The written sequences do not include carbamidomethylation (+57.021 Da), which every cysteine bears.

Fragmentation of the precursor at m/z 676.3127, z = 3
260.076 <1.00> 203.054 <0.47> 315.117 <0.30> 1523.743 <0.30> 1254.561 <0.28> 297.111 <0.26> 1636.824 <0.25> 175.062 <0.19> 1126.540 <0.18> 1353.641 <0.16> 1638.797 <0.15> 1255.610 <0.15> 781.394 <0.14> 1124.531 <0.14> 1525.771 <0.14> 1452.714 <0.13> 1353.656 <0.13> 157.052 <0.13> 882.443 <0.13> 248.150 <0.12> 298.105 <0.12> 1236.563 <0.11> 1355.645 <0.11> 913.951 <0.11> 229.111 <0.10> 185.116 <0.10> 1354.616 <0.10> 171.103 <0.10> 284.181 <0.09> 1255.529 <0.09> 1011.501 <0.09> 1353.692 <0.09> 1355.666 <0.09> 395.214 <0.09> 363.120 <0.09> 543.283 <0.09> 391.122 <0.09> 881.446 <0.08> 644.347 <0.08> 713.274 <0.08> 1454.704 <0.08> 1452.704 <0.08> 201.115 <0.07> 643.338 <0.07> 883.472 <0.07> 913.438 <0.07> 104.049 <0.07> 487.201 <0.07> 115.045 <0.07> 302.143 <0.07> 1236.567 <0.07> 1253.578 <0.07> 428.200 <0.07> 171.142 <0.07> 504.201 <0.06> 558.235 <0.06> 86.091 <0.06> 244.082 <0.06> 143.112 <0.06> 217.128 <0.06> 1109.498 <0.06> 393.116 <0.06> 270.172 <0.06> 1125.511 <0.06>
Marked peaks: [(643.34, "y5"), (881.45, "y7"), (1125.51, "y9"), (1254.56, "y10"), (1353.64, "y11"), (1452.70, "y12"), (1523.74, "y13"), (1636.82, "y14"), (391.12, "b4"), (1236.56, "y10-H2O")]
Best match: SDGMLAVVEN(deam)ETHTFFTK (low, 40%); or none of these (low, 60%)
Neutral mass: 2025.916 Da

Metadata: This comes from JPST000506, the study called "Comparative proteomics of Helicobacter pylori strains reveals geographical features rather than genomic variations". Experimental condition: organism: Helicobacter pylori. Protease for the digest: trypsin.